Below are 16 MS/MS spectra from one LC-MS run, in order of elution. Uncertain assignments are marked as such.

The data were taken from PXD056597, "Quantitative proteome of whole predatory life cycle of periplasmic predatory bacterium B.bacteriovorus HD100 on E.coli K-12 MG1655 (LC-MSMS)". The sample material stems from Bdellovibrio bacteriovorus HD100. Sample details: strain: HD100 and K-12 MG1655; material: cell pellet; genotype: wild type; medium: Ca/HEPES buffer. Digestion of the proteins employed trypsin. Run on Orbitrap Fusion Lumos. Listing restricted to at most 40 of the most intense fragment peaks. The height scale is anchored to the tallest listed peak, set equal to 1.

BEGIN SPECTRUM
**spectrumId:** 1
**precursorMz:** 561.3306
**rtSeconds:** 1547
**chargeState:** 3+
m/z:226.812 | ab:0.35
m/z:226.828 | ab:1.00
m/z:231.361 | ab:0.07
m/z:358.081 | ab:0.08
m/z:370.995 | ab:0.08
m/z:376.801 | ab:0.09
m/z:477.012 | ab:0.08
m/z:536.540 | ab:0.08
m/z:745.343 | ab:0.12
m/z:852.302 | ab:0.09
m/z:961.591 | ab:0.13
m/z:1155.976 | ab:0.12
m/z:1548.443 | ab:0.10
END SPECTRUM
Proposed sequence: not identified
Neutral mass: 1680.970 Da

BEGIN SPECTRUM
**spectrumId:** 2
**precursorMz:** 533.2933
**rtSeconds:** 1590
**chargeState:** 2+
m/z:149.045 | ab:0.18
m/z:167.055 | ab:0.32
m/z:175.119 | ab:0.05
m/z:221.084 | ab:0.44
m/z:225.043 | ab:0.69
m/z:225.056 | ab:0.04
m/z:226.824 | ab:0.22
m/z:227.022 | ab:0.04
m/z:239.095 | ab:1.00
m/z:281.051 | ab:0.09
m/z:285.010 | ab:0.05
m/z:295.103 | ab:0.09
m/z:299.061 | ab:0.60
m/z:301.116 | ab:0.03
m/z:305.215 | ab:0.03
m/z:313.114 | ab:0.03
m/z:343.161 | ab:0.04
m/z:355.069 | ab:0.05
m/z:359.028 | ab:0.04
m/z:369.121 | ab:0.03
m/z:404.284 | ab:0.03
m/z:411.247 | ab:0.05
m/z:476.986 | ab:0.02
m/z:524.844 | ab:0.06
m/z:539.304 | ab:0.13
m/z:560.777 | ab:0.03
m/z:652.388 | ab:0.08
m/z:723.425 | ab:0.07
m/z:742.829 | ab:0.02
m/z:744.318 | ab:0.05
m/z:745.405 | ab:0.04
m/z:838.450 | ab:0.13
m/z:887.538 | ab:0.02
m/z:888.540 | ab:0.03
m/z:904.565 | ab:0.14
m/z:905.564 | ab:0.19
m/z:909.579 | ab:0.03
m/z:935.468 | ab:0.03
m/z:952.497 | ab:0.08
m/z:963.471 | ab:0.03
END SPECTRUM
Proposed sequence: none found
Neutral mass: 1064.572 Da

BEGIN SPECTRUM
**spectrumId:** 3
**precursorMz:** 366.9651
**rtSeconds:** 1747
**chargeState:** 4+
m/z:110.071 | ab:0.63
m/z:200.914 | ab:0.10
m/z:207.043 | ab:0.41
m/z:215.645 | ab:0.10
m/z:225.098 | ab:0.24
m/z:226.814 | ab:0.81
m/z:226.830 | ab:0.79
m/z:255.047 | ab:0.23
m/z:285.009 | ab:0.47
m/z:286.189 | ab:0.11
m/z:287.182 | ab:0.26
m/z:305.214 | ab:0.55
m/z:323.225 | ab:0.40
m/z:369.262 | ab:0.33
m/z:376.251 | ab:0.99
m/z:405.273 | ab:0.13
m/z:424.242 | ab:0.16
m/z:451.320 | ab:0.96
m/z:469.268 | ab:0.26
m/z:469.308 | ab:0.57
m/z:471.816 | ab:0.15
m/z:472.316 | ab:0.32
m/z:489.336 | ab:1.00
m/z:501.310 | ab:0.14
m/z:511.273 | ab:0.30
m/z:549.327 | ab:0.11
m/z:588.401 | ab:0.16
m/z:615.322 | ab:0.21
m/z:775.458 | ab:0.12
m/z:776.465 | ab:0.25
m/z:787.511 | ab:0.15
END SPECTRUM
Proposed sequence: unassigned
Neutral mass: 1463.831 Da

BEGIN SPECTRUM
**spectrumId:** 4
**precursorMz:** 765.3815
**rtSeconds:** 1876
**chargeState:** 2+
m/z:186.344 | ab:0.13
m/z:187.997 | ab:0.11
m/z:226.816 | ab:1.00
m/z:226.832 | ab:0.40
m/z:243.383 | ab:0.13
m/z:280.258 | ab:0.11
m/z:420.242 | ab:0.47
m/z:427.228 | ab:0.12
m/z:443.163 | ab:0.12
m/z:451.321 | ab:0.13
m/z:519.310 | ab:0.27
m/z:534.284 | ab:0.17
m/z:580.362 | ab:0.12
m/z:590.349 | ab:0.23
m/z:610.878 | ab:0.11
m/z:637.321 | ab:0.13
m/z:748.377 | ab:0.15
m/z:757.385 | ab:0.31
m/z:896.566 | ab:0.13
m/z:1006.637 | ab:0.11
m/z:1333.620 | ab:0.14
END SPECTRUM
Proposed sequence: unknown
Neutral mass: 1528.748 Da

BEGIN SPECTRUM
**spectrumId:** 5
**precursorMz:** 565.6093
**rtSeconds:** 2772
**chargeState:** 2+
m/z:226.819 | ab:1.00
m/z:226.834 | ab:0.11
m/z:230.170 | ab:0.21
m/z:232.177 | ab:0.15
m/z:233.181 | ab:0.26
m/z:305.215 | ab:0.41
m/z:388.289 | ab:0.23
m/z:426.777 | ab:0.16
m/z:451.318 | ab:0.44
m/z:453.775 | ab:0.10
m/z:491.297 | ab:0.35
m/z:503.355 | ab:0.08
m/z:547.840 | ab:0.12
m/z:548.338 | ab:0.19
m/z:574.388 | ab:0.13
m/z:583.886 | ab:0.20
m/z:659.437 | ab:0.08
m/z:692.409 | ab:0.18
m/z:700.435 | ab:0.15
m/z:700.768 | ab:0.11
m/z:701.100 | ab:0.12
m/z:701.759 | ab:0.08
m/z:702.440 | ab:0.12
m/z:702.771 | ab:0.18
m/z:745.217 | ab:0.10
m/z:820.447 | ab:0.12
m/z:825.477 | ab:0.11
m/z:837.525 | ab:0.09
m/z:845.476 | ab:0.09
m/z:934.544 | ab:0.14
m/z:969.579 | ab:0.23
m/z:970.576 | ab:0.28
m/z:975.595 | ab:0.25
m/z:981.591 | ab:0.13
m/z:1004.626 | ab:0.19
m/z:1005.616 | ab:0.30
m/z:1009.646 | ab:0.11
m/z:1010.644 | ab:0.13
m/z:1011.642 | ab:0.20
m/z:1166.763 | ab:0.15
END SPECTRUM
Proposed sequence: unassigned
Neutral mass: 1129.204 Da

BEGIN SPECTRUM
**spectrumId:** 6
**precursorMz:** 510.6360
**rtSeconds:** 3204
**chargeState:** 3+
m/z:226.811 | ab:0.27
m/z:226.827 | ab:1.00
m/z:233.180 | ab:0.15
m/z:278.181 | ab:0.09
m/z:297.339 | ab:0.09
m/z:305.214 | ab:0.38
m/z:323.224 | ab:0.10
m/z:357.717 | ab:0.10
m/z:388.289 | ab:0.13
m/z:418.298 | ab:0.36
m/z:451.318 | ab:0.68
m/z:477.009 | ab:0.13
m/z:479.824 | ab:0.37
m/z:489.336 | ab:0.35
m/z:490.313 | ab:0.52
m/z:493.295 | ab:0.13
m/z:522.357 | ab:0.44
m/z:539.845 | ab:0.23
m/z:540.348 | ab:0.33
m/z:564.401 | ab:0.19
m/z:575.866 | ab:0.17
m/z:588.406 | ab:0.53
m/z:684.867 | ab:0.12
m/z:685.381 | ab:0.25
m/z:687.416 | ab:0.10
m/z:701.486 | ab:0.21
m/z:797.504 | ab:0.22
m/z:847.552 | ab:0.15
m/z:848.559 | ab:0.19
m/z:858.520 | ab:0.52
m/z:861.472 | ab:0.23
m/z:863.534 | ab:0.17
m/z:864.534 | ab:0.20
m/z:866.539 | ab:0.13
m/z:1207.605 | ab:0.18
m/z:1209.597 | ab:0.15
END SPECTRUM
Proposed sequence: none found
Neutral mass: 1528.886 Da

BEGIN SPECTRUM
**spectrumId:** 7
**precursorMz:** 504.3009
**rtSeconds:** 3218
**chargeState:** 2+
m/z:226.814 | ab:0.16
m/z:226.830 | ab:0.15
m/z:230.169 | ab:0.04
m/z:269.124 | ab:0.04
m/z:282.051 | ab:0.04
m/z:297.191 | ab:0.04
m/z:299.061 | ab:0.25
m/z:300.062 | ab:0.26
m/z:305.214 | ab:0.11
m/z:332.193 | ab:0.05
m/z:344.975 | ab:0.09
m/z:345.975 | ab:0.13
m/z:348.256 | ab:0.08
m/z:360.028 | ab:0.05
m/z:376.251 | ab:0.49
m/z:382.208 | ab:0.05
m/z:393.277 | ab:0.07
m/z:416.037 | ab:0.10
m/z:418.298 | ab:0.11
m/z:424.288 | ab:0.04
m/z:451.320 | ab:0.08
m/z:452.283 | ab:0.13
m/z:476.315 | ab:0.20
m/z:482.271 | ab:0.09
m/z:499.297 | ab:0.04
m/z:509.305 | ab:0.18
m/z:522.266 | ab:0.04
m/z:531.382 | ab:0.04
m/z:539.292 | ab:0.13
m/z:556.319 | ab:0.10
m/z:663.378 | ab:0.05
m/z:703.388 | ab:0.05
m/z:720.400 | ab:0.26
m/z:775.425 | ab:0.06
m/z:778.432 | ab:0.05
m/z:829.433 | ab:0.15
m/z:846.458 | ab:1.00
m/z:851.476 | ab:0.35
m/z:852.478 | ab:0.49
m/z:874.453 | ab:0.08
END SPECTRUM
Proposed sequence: [TMTpro]-FGPGGLR (prob. 0.70)
Neutral mass: 1006.587 Da
Fragment ions:
720.40	b5
509.31	b2
539.29	y6-NH3
452.28	b1
305.21	whole tag
556.32	y6
482.27	y5-NH3
663.38	b4
424.29	a1
499.30	y5

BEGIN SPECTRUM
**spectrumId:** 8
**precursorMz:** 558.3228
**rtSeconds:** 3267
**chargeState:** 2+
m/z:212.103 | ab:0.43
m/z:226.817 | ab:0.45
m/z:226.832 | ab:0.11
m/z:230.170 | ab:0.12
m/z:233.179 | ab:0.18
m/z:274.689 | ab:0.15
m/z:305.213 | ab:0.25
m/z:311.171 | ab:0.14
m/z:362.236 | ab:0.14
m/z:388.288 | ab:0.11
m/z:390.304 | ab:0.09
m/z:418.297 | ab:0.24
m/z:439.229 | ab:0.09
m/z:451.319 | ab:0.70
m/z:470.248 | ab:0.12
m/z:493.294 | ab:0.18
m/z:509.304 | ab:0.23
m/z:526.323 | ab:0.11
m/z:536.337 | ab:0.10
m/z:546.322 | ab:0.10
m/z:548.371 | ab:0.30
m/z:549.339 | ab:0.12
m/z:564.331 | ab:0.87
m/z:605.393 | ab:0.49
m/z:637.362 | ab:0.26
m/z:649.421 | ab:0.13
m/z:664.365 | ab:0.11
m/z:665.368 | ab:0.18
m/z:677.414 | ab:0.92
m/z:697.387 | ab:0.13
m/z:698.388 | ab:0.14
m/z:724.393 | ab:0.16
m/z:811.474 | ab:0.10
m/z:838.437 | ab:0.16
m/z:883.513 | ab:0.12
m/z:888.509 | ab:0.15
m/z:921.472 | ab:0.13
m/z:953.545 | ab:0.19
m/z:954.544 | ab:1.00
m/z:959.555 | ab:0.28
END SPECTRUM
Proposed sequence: no reliable match
Neutral mass: 1114.631 Da

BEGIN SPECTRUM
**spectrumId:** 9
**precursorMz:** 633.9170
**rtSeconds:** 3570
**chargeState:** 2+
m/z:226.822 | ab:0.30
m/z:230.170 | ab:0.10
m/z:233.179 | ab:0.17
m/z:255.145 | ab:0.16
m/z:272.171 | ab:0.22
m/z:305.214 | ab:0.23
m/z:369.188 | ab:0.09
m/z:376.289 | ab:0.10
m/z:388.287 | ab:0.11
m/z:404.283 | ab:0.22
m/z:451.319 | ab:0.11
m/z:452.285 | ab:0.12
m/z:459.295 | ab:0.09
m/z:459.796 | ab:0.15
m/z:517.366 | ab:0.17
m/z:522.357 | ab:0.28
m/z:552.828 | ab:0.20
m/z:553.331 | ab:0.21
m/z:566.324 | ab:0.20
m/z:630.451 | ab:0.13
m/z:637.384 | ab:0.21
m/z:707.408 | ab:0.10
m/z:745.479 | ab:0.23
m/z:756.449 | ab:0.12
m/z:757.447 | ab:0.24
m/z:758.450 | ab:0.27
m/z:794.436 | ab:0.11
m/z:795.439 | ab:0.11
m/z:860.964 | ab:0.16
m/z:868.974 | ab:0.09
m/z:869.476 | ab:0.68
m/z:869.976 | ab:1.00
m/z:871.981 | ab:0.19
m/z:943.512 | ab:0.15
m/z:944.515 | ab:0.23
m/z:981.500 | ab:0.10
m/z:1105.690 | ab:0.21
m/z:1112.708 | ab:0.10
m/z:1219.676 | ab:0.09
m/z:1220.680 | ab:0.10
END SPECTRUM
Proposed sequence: no reliable match
Neutral mass: 1265.819 Da

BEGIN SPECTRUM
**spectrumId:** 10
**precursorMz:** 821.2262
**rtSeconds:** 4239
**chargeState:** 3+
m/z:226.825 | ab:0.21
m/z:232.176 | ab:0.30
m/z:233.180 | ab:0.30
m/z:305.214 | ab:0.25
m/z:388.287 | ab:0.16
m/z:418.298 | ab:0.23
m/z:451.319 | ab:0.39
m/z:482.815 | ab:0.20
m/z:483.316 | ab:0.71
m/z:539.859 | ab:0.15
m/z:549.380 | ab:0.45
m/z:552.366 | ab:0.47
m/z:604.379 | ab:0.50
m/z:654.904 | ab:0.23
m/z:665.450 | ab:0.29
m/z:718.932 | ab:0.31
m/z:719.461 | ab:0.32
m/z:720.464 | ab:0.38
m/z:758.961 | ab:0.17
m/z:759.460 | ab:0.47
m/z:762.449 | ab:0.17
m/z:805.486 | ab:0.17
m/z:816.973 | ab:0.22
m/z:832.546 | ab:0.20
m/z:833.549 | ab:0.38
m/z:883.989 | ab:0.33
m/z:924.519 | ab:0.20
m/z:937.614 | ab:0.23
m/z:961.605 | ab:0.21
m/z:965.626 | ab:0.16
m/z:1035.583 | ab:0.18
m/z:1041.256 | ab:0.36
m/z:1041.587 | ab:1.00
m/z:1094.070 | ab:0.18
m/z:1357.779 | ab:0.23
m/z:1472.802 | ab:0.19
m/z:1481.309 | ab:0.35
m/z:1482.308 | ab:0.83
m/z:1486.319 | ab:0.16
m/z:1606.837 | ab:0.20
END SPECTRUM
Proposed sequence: no peptide assigned
Neutral mass: 2460.657 Da

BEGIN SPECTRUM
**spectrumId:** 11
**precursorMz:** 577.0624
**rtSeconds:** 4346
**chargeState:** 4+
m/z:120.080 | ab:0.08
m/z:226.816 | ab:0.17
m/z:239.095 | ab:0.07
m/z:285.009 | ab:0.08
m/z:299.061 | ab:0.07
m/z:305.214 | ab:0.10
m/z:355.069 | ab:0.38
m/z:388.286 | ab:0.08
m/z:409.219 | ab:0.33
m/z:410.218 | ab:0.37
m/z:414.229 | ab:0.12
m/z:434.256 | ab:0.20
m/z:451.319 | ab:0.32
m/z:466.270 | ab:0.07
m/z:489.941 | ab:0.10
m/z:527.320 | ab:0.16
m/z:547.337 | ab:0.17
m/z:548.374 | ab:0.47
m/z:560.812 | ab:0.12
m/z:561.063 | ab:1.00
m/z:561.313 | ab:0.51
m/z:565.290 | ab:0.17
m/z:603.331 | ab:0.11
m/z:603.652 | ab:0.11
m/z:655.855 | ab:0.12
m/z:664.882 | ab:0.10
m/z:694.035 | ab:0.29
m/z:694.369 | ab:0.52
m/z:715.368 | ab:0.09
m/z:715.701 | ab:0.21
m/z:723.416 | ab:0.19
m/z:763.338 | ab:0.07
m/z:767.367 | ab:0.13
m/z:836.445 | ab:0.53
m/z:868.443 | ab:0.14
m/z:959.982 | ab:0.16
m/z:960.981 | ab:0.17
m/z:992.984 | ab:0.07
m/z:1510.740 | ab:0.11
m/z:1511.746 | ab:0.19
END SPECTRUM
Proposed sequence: unknown
Neutral mass: 2304.220 Da

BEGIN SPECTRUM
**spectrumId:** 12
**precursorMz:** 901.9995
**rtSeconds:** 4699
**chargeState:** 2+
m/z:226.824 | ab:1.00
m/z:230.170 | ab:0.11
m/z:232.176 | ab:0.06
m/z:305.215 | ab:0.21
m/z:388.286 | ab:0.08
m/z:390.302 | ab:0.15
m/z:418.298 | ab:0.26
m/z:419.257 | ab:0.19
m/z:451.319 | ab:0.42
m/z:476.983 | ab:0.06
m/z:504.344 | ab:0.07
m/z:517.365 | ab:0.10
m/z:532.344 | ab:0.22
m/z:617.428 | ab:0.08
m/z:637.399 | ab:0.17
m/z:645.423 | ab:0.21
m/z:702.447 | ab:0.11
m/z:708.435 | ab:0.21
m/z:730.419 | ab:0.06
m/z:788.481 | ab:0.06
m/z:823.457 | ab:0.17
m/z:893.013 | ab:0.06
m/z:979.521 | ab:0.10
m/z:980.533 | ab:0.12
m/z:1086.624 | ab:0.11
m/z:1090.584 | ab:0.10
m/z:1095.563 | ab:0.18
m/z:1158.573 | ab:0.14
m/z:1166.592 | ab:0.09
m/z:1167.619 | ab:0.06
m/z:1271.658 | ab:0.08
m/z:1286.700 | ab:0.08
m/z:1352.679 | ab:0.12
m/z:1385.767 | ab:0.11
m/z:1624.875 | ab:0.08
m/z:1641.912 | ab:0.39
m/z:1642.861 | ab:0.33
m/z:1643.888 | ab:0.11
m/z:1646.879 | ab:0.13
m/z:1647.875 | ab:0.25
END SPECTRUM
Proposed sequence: unidentified
Neutral mass: 1801.984 Da
Part of the spectrum fits: [TMTpro]-LVAEAALTGAGTGVIR [z=2] - b2 517.37, y8 730.42, b5 788.48, y12 1086.62, y14 1286.70, y15 1385.77

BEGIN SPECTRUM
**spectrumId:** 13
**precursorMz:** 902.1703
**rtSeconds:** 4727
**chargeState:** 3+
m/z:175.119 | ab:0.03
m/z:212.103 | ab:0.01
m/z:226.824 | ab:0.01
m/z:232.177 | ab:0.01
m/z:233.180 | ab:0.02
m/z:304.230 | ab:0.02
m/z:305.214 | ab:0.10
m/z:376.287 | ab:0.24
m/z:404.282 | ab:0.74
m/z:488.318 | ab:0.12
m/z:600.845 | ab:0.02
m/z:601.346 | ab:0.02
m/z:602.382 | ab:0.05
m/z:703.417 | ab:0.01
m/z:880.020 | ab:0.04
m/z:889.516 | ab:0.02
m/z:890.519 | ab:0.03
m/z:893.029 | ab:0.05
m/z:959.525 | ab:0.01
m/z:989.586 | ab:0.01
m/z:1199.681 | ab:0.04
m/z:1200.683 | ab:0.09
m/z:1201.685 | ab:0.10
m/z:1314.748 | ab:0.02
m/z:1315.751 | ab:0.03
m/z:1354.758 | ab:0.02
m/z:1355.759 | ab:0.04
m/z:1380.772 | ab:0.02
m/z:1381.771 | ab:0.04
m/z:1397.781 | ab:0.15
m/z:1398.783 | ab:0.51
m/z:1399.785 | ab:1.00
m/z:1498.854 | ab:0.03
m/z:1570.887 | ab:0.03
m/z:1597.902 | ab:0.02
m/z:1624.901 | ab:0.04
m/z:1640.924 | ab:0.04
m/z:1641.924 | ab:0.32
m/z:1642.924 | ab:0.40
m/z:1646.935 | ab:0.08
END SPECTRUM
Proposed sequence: [TMTpro]-GM[Oxidation]RITTNIAALNAQRNLVGSQR (prob. 0.60)
Neutral mass: 2703.489 Da
Fragment ions:
305.21	whole tag
1201.69	b20 2+
1355.76	y12
175.12	y1

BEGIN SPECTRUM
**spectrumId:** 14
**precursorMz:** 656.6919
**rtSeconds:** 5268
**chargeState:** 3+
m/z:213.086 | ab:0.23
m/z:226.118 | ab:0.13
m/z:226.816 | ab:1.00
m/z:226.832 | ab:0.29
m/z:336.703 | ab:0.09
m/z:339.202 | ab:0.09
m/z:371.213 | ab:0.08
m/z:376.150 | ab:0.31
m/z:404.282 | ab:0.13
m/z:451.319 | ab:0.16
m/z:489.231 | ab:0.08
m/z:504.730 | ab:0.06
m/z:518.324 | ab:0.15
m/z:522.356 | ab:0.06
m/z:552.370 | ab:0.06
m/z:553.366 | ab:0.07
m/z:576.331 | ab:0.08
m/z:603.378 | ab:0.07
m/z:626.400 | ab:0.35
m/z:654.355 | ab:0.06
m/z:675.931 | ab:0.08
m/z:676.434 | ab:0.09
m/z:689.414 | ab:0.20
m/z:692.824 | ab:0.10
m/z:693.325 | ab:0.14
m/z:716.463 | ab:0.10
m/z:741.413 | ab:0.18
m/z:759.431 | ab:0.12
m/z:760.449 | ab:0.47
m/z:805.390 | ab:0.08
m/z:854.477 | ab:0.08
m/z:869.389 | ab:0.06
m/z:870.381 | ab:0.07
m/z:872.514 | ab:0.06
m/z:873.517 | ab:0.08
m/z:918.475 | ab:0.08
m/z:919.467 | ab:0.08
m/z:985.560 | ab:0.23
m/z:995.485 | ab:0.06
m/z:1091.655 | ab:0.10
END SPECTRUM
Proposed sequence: no confident match
Neutral mass: 1967.054 Da

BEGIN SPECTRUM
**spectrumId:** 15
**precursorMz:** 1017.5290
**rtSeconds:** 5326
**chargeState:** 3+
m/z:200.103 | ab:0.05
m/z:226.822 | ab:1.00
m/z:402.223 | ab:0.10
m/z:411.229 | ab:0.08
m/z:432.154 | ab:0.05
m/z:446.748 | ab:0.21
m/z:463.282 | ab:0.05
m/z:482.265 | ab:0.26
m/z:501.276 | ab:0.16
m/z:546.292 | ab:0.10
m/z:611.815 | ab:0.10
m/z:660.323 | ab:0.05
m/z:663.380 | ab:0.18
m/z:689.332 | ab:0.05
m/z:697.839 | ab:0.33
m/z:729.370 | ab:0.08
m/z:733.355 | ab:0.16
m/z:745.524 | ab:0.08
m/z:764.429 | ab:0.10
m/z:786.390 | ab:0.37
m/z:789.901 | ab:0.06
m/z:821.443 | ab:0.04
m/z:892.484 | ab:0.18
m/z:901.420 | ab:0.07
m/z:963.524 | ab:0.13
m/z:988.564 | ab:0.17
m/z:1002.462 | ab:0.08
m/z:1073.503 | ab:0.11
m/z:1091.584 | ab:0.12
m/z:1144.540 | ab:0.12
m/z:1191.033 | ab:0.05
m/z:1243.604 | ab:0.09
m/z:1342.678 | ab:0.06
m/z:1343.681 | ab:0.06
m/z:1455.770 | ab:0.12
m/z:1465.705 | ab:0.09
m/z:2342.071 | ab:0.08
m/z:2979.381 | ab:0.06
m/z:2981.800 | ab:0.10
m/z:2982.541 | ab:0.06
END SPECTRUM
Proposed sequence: unidentified
Neutral mass: 3049.565 Da
Part of the spectrum fits: [TMTpro]-NMITGAAQMDGAILVVSSADGPM[Oxidation]PQTR [z=3] - y4 501.28, b3 663.38, b4 764.43, b6 892.48, b7 963.52, b8 1091.58, b12 1465.71

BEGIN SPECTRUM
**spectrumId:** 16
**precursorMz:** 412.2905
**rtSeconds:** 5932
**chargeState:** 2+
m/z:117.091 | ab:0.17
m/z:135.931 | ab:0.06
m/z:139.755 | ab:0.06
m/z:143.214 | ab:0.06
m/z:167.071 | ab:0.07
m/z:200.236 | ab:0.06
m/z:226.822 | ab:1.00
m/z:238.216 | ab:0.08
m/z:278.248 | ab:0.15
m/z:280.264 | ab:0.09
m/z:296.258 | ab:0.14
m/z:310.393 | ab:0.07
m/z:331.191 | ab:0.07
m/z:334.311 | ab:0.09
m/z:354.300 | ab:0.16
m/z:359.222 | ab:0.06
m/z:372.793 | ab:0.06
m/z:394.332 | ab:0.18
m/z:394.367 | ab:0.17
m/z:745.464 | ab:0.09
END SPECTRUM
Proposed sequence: none found
Neutral mass: 822.566 Da